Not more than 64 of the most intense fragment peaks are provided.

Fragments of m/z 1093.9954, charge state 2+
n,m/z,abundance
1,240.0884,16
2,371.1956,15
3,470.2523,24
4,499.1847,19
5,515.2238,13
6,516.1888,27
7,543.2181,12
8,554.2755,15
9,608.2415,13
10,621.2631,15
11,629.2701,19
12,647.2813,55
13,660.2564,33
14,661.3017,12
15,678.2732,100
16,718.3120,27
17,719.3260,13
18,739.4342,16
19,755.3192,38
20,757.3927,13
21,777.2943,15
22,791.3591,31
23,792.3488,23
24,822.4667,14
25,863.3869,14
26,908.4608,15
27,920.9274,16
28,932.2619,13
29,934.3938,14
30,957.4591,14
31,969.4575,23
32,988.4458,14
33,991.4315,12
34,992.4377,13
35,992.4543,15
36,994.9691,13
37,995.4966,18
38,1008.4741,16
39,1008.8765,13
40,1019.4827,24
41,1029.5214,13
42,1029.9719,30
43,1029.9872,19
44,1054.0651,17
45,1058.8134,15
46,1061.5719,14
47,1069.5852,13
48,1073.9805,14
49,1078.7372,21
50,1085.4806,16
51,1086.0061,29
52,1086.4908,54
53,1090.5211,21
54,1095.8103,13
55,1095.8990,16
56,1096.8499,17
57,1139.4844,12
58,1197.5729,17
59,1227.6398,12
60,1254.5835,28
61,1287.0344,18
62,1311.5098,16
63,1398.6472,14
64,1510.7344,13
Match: EMSWIADTYASTIGHYDIN [favoured, 80%]
Observed mass: 2185.976 Da
Peak annotations: b4-H2O 516.1888, b5-H2O 629.2701, b5 647.2813, y5 661.3017, b6 718.3120, b8 934.3938, y9 1019.4827, precursor-NH3²⁺ 1085.4806, y10 1090.5211

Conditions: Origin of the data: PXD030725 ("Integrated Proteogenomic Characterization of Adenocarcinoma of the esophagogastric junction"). Organism(s): Homo sapiens. Experimental condition: material: esophagogastric junction tissue. Digest: trypsin. Spectrometer: autoflex.